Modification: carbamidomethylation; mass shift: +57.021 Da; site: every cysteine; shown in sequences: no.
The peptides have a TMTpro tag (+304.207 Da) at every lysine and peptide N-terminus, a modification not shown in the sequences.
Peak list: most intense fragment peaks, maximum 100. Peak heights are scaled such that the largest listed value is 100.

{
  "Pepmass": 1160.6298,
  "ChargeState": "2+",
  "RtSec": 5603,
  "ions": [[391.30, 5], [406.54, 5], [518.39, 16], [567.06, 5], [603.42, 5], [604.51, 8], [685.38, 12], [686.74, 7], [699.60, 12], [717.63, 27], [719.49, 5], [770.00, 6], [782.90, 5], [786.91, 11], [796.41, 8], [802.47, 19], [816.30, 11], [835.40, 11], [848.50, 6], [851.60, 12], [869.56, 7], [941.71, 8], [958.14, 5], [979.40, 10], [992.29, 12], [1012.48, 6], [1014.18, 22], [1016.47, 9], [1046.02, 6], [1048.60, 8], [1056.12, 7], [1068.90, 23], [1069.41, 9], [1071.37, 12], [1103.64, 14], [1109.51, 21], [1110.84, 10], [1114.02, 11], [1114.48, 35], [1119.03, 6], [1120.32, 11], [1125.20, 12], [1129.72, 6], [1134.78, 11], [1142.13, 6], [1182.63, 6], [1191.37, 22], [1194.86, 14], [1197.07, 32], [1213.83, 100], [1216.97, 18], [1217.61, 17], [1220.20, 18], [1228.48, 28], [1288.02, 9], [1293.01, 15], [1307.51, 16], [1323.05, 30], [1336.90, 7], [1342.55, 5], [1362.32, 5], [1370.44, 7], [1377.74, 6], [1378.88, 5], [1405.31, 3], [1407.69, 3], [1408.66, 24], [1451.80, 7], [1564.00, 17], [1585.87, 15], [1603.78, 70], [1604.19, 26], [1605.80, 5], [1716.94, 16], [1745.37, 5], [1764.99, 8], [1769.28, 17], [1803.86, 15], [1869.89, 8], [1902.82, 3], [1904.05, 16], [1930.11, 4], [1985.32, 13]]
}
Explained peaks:
869.56 y5
1217.61 y8
1377.74 y9
1603.78 y11
802.47 y11^2
1716.94 y12
1803.86 y13
604.51 b3
717.63 b4
1103.64 b7
1451.80 b10
1869.89 b14
851.60 y5-H2O
1585.87 y11-H2O
699.60 b4-H2O
796.41 b5-H2O
1336.90 a9
1378.88 y9 M+1
Top hit: IVSLPECFNSPYGTK, probability 99%
PTMs: only the fixed ones
Molecular formula: C93[13C]14H168N20[15N]4O30S
Cleavages seen: 7 of 14
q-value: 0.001
Organism: Macaca mulatta

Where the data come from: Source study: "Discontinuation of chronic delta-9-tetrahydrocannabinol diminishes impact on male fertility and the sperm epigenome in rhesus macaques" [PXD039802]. The sample was obtained from Macaca mulatta. Sample details: run type: fraction series; material: seminal fluid; mixed conditions: pre-THC, moderate THC, heavy THC and post-discontinuation samples plus pooled reference. Digest: trypsin. The measurements were made on Orbitrap Fusion. Fragment tolerance: 0.5 m/z.